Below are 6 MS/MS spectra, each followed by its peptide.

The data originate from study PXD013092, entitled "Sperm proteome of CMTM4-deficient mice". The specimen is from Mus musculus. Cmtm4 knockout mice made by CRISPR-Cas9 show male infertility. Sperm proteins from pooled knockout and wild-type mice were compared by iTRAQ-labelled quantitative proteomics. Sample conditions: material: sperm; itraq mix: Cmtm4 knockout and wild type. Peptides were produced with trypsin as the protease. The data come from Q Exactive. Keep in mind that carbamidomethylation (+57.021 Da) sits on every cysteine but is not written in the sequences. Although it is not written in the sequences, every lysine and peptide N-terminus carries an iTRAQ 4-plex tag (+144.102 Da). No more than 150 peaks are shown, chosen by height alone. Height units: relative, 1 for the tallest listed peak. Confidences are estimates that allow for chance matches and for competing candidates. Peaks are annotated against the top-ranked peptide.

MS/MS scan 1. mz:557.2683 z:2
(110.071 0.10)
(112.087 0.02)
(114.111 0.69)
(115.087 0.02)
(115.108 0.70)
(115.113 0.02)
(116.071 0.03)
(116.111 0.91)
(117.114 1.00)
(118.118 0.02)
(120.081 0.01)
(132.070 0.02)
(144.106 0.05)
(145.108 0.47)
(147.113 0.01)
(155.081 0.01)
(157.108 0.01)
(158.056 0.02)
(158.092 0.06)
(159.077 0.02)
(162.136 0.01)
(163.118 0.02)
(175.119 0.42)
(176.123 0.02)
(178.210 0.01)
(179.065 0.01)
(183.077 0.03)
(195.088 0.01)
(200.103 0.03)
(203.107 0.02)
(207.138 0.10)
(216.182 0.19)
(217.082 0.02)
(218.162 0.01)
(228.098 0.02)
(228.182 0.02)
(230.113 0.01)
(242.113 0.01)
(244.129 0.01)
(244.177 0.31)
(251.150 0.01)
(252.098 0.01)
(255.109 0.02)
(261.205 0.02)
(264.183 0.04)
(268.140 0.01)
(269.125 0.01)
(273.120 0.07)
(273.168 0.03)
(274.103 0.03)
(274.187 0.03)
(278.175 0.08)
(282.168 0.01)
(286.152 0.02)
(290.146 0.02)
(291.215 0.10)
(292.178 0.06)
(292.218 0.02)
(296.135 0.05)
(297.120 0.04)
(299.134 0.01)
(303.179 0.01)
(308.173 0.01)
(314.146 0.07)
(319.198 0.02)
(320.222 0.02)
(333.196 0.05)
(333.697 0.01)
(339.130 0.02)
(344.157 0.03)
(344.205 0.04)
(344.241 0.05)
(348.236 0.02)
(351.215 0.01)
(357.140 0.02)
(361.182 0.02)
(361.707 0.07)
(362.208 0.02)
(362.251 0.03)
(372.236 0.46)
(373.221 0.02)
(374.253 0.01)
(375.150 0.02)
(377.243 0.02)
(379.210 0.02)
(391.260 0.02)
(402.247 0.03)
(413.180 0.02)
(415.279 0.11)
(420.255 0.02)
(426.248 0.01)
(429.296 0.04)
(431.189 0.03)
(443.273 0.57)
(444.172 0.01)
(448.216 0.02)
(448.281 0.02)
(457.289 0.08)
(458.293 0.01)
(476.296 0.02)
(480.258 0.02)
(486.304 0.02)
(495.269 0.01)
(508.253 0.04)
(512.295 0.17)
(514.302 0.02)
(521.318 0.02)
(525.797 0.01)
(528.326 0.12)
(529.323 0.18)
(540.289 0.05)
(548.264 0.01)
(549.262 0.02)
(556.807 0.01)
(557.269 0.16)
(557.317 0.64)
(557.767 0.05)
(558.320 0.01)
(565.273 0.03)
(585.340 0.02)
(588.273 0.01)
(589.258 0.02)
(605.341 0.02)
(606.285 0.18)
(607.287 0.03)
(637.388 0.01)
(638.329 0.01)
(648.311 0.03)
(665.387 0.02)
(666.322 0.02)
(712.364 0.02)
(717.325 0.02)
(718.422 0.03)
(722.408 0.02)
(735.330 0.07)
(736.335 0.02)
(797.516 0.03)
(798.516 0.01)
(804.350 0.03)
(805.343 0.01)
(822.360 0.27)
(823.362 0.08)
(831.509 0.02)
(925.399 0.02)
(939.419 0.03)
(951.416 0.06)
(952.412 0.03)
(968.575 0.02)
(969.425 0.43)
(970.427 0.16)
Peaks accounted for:
reporter: 117.11
reporter: 116.11
reporter: 115.11
reporter: 114.11
whole tag: 145.11
y1: 175.12
y8: 822.36
y6: 606.29
precursor²⁺: 557.27
y8 isotope: 823.36
y7: 735.33
y2-NH3: 273.12
b1: 292.18
y1-NH3: 158.09
precursor²⁺ isotope: 557.77
a1: 264.18
b3: 508.25
b4: 565.27
b5-H2O: 648.31
y6 isotope: 607.29
int. SEG: 274.10
y8-H2O: 804.35
y4-NH3: 431.19
y3-NH3: 344.16
b8: 939.42
b2: 379.21
reporter: 115.11
a3: 480.26
R-NH3 immonium: 112.09
y3: 361.18
y4: 448.22
y5: 549.26
y6-NH3: 589.26
reporter isotope: 118.12
y7 isotope: 736.34
b5: 666.32
int. SEGT: 375.15
y1 isotope: 176.12
y2: 290.15
a2: 351.22
precursor-H2O²⁺: 548.26
F immonium: 120.08
y1-H2O: 157.11
y6-H2O: 588.27
a5: 638.33
Proposed peptide: FSEGTSADR
Posterior probability: 0.99
Modifications: only the fixed ones
Matched intensity: 51%
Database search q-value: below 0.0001
Source protein: 26S proteasome regulatory subunit 10B (Psmc6, P62334)

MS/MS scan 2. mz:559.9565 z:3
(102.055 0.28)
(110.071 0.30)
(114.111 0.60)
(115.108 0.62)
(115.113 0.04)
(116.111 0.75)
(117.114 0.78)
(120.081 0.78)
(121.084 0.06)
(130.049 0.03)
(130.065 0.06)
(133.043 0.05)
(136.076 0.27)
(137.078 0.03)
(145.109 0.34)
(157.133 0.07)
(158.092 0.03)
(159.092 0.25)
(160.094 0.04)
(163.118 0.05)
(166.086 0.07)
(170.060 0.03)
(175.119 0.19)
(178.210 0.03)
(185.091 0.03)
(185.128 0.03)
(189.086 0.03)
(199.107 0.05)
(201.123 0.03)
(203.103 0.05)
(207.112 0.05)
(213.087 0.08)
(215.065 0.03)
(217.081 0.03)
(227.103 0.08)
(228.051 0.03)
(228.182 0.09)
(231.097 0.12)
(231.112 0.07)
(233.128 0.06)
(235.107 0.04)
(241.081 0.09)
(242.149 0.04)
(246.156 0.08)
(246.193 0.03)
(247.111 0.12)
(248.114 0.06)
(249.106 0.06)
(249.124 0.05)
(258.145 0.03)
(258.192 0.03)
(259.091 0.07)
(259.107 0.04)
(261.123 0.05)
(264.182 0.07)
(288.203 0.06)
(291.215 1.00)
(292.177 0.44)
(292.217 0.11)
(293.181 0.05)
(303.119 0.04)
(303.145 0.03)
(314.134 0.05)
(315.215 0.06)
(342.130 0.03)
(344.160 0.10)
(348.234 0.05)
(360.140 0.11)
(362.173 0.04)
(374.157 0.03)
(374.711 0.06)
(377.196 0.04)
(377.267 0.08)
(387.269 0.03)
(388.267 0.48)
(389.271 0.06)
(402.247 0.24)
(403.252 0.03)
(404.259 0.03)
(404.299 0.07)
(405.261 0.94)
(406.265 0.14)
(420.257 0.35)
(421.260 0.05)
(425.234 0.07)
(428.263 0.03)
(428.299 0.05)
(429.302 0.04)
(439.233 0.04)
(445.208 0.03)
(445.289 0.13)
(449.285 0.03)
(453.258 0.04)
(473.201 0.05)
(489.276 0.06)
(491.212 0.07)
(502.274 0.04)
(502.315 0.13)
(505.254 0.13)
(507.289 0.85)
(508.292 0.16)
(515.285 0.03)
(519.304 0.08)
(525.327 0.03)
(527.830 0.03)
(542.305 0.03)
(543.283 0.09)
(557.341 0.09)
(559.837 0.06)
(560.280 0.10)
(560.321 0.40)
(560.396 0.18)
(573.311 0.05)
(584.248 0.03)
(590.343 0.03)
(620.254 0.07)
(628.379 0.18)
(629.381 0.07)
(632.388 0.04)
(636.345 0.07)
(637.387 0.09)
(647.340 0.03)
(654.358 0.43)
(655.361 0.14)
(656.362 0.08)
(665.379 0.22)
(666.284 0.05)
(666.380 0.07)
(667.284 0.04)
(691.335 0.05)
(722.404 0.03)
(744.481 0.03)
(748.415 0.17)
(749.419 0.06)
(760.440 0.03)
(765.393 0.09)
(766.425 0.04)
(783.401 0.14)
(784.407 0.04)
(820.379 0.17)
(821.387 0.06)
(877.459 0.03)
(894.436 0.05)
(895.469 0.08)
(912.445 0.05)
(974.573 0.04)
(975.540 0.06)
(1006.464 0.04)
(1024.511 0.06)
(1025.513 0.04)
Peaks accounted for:
y1: 291.22
b2: 405.26
y3: 507.29
F immonium: 120.08
reporter: 117.11
reporter: 116.11
reporter: 115.11
reporter: 114.11
b1: 292.18
y4: 654.36
y2: 420.26
whole tag: 145.11
E immonium: 102.06
Y immonium: 136.08
y2-H2O: 402.25
b4: 665.38
b5-H2O: 748.42
y3 isotope: 508.29
y4 isotope: 655.36
b2 isotope: 406.27
y5: 783.40
b3: 502.32
int. TE: 231.10
y1 isotope: 292.22
int. TEE: 360.14
int. PYT-H2O: 344.16
y5-H2O: 765.39
a4: 637.39
int. EE-H2O: 241.08
int. TE-H2O: 213.09
y4 2nd isotope: 656.36
b6: 895.47
a2: 377.27
b4 isotope: 666.38
y4-H2O: 636.35
int. EE: 259.09
a1: 264.18
int. PYTE: 491.21
int. PYTEE: 620.25
F immonium isotope: 121.08
y3-H2O: 489.28
int. PY-CO: 233.13
b5-H2O isotope: 749.42
b7: 1024.51
int. FS-CO: 207.11
y6: 912.45
b1 isotope: 293.18
int. TE-CO: 203.10
y6-H2O: 894.44
int. PY: 261.12
y2 isotope: 421.26
reporter: 115.11
int. FS: 235.11
y5 isotope: 784.41
b5: 766.43
b7 isotope: 1025.51
int. PYT: 362.17
b6-H2O: 877.46
int. SE-CO: 189.09
y2-H2O isotope: 403.25
int. TEE-H2O: 342.13
Y immonium isotope: 137.08
int. SE: 217.08
Proposed peptide: FIPYTEEFSEK
Posterior probability: 0.99
Modifications: only the fixed ones
Matched intensity: 67%
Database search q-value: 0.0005
Source protein: SEC23-interacting protein (Sec23ip, Q6NZC7)

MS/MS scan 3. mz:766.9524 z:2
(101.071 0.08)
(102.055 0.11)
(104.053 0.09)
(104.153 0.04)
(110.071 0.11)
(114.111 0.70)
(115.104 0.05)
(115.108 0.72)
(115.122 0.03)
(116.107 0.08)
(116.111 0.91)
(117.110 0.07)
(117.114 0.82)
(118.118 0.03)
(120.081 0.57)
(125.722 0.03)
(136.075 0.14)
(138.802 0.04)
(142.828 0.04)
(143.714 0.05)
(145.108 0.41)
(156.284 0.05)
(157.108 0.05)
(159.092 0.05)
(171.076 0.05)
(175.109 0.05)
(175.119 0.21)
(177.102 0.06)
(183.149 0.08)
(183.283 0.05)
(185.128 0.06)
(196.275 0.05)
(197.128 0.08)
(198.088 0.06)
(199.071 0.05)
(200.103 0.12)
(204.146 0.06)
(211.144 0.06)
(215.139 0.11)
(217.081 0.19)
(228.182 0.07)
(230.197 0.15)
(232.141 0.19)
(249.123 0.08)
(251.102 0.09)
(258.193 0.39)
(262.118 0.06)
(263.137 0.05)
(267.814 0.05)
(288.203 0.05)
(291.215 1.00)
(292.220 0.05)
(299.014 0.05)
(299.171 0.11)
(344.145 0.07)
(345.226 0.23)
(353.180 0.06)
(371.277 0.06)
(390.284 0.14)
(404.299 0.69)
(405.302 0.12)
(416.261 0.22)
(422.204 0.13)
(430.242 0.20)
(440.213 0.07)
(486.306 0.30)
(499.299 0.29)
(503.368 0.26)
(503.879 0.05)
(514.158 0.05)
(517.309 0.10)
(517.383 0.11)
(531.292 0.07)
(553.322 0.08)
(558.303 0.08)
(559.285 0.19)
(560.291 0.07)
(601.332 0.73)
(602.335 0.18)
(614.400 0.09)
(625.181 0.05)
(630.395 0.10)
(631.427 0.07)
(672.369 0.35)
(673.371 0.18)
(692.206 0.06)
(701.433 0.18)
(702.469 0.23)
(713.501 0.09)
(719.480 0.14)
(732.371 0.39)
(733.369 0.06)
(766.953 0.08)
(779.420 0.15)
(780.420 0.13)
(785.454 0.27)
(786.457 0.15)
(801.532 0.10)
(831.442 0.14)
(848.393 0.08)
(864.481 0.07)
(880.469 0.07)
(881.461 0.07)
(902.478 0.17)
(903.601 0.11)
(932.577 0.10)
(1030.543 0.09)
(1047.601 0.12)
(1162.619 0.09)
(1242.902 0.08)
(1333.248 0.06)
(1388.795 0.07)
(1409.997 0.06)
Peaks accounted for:
y1: 291.22
reporter: 116.11
reporter: 117.11
b4: 601.33
reporter: 115.11
reporter: 114.11
y2: 404.30
whole tag: 145.11
b5: 732.37
b1: 258.19
b3: 486.31
y3: 503.37
y5: 702.47
b4 isotope: 602.34
b7: 902.48
a1: 230.20
b6: 831.44
y8: 1047.60
y2 isotope: 405.30
int. VAQ: 299.17
y7: 932.58
y6: 801.53
M immonium: 104.05
y9: 1162.62
b8: 1030.54
y4-NH3: 614.40
Q immonium: 101.07
precursor²⁺: 766.95
reporter: 116.11
int. IDD: 344.15
y4: 631.43
reporter: 117.11
b5 isotope: 733.37
b2: 371.28
y1 isotope: 292.22
reporter: 115.10
reporter: 115.12
reporter isotope: 118.12
Proposed peptide: LIDDMVAQVLK
Posterior probability: 0.99
Modifications: only the fixed ones
Matched intensity: 55%
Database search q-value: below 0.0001
Source protein: Isocitrate dehydrogenase [NADP], mitochondrial (Idh2, P54071)

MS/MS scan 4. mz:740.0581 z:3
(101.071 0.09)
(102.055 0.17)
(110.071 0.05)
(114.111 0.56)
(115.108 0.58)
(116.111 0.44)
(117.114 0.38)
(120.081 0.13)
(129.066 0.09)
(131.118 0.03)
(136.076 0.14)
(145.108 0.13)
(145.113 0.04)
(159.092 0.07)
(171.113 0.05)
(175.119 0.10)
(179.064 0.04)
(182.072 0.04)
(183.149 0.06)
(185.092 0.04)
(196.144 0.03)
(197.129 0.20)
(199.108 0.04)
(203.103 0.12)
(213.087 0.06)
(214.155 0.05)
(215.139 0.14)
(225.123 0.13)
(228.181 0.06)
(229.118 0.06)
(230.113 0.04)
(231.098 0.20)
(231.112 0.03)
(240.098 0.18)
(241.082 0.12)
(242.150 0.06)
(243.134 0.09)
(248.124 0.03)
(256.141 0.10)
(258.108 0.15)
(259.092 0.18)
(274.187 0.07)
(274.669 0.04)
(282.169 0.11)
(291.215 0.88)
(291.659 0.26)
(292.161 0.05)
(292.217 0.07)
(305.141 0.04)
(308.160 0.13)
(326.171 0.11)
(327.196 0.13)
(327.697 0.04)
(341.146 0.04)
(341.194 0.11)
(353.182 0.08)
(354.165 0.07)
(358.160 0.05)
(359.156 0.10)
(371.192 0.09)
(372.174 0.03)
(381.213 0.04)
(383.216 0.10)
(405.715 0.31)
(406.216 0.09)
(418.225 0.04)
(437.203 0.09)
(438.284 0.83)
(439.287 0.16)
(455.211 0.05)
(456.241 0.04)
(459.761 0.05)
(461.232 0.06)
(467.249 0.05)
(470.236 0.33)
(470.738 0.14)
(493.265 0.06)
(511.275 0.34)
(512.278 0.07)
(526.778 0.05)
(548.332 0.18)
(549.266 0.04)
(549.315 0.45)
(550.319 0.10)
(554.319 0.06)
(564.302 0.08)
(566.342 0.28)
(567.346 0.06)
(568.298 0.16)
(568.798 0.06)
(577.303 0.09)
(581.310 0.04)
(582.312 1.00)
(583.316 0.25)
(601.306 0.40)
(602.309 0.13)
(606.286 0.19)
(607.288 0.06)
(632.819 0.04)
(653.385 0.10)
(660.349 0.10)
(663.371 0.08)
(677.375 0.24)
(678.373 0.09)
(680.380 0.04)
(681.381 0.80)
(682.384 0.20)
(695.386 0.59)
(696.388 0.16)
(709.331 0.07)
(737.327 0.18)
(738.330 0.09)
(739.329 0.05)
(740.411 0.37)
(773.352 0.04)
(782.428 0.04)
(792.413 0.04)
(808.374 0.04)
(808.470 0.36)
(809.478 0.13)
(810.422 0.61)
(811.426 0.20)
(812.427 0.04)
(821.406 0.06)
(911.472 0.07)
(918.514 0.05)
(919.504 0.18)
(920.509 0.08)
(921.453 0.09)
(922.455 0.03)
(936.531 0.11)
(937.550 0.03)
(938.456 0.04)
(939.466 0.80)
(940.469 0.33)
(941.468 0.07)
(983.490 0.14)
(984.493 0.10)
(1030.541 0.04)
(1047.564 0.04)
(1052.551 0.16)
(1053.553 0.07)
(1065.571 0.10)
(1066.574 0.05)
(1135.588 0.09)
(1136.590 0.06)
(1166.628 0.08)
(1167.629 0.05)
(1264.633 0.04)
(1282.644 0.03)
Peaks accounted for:
b4: 582.31
y1: 291.22
y2: 438.28
b5: 681.38
b7: 939.47
b6: 810.42
y4: 695.39
reporter: 115.11
reporter: 114.11
y3-NH3: 549.32
reporter: 116.11
reporter: 117.11
y5: 808.47
b3: 511.28
b7²⁺: 470.24
b7 isotope: 940.47
b6²⁺: 405.72
y3: 566.34
b4²⁺: 291.66
b4 isotope: 583.32
y4-H2O: 677.38
b5 isotope: 682.38
int. LT-H2O: 197.13
b6 isotope: 811.43
int. TE: 231.10
y6-NH3: 919.50
int. EQ-H2O: 240.10
y3-H2O: 548.33
int. EE: 259.09
E immonium: 102.06
b9-H2O²⁺: 568.30
b8: 1052.55
y2 isotope: 439.29
y4 isotope: 696.39
int. EQ: 258.11
int. LT: 215.14
b7²⁺ isotope: 470.74
whole tag: 145.11
y5 isotope: 809.48
int. EL-H2O: 225.12
F immonium: 120.08
int. EE-H2O: 241.08
int. TE-CO: 203.10
y6: 936.53
b1: 282.17
b5²⁺: 341.19
a5: 653.39
int. TEQ: 359.16
y7: 1065.57
y3-NH3 isotope: 550.32
b3²⁺: 256.14
b2: 383.22
int. EL: 243.13
y4-H2O isotope: 678.37
int. EQL: 371.19
b6²⁺ isotope: 406.22
b9²⁺: 577.30
b9-H2O: 1135.59
b7-H2O: 921.45
Q immonium: 101.07
b4-H2O: 564.30
int. EQL-H2O: 353.18
b5-H2O: 663.37
y8: 1166.63
y6-NH3 isotope: 920.51
y1 isotope: 292.22
y1-NH3: 274.19
b7 2nd isotope: 941.47
a7: 911.47
b8 isotope: 1053.55
b3 isotope: 512.28
int. EEL-H2O: 354.17
b3-H2O: 493.27
b9-H2O²⁺ isotope: 568.80
int. VE: 229.12
a4: 554.32
int. QL: 242.15
b7-H2O²⁺: 461.23
int. TE-H2O: 213.09
y3 isotope: 567.35
b9-H2O isotope: 1136.59
y7 isotope: 1066.57
int. QL-CO: 214.16
y8 isotope: 1167.63
int. VEE: 358.16
y6-H2O: 918.51
b4²⁺ isotope: 292.16
y6-H2O²⁺: 459.76
b8²⁺: 526.78
H immonium: 110.07
int. AV: 171.11
b6 2nd isotope: 812.43
int. TQ: 230.11
y7-H2O: 1047.56
a6: 782.43
int. TEQ-H2O: 341.15
b10-H2O²⁺: 632.82
b6-H2O: 792.41
b10-H2O: 1264.63
int. EEL: 372.17
b10: 1282.64
b7-H2O isotope: 922.46
Proposed peptide: HTQAVEELTEQLEQFK
Posterior probability: 0.99
Modifications: only the fixed ones
Matched intensity: 82%
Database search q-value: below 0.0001
Source protein: Myosin-11 (Myh11, O08638)

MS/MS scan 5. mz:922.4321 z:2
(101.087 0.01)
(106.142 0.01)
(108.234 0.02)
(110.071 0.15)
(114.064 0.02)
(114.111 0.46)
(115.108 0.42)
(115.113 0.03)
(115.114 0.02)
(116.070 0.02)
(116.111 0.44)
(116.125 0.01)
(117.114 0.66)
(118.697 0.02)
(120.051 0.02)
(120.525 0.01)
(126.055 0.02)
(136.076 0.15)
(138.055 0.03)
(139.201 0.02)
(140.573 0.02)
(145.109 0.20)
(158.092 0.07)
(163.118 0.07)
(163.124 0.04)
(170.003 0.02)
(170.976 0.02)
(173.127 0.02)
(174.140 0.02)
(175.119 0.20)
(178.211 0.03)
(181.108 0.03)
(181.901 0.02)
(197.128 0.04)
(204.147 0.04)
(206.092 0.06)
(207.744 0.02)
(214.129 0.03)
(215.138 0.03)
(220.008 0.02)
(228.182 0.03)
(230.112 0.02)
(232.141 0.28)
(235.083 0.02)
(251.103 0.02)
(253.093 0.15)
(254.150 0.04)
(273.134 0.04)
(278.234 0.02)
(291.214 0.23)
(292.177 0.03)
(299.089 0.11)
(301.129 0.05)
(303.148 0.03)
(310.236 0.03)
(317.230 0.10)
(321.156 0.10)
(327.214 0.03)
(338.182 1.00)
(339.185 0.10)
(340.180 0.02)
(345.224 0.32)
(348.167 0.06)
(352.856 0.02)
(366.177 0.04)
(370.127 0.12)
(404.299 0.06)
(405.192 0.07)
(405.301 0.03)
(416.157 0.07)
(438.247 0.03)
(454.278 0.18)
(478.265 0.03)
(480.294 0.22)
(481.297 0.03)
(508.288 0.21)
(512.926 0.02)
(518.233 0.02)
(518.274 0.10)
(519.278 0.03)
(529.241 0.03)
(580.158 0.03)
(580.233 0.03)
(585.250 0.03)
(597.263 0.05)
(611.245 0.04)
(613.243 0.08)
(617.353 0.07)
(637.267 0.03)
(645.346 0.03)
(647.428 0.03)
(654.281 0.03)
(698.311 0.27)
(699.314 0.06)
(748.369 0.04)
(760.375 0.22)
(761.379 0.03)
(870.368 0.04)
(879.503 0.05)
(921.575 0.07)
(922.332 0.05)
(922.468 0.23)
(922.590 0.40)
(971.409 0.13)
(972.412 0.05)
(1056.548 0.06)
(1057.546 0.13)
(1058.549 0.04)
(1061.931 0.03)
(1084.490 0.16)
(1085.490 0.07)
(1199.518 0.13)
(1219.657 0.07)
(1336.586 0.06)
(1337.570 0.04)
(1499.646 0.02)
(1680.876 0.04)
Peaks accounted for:
y2: 338.18
reporter: 117.11
reporter: 114.11
reporter: 116.11
reporter: 115.11
b2: 345.22
b1: 232.14
y6: 698.31
a3: 480.29
b5: 760.38
b3: 508.29
y1: 175.12
whole tag: 145.11
y10: 1084.49
Y immonium: 136.08
H immonium: 110.07
int. HD: 253.09
y9: 971.41
y11: 1199.52
y2-NH3: 321.16
a2: 317.23
y2 isotope: 339.19
y1-NH3: 158.09
int. YHD: 416.16
a4: 617.35
y10 isotope: 1085.49
y6 isotope: 699.31
y12: 1336.59
y5: 597.26
int. YH: 301.13
y9 isotope: 972.41
int. HDI: 366.18
int. YH-CO: 273.13
y8: 870.37
int. IT-H2O: 197.13
a1: 204.15
b4: 645.35
b5 isotope: 761.38
int. LYHD: 529.24
a3 isotope: 481.30
y5-NH3: 580.23
reporter: 115.11
b2-H2O: 327.21
int. IT: 215.14
reporter: 115.11
y13: 1499.65
Proposed peptide: SLYHDITGDTSGDYR
Posterior probability: 0.99
Modifications: only the fixed ones
Matched intensity: 67%
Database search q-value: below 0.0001
Source protein: Annexin A11 (Anxa11, P97384)

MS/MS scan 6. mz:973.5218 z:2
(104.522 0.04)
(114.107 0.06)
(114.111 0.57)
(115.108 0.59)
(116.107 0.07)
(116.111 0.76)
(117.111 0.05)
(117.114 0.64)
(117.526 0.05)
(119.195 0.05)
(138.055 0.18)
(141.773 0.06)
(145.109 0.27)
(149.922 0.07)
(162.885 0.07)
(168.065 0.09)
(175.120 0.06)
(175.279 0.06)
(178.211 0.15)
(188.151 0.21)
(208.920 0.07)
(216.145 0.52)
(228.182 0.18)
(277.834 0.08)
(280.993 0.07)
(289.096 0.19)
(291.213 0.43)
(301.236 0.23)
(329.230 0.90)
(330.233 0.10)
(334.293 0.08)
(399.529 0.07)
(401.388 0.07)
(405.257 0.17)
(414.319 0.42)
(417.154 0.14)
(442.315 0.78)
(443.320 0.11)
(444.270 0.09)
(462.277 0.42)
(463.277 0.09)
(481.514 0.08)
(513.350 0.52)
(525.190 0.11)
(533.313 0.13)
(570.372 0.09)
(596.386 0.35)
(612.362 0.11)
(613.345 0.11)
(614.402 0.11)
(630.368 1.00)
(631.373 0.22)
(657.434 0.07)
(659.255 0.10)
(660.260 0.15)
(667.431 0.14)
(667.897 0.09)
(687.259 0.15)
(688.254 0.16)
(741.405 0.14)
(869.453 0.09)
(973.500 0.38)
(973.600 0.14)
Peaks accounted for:
y5: 630.37
b2: 329.23
b3: 442.32
reporter: 116.11
reporter: 117.11
reporter: 115.11
reporter: 114.11
b1: 216.15
b4: 513.35
y1: 291.21
y3: 462.28
a3: 414.32
b5-H2O: 596.39
whole tag: 145.11
a2: 301.24
y5 isotope: 631.37
a1: 188.15
int. QC: 289.10
y2: 405.26
b6-H2O: 667.43
int. QCQ: 417.15
y6-NH3: 741.41
y4: 533.31
b5: 614.40
b3 isotope: 443.32
y5-NH3: 613.35
b2 isotope: 330.23
y3 isotope: 463.28
y7-NH3: 869.45
y3-H2O: 444.27
reporter: 116.11
reporter: 114.11
reporter: 117.11
Proposed peptide: ALLATASQCQQPAGNK
Posterior probability: 0.99
Modifications: only the fixed ones
Matched intensity: 77%
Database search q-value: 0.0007
Source protein: Adenylyl cyclase-associated protein 1 (Cap1, P40124)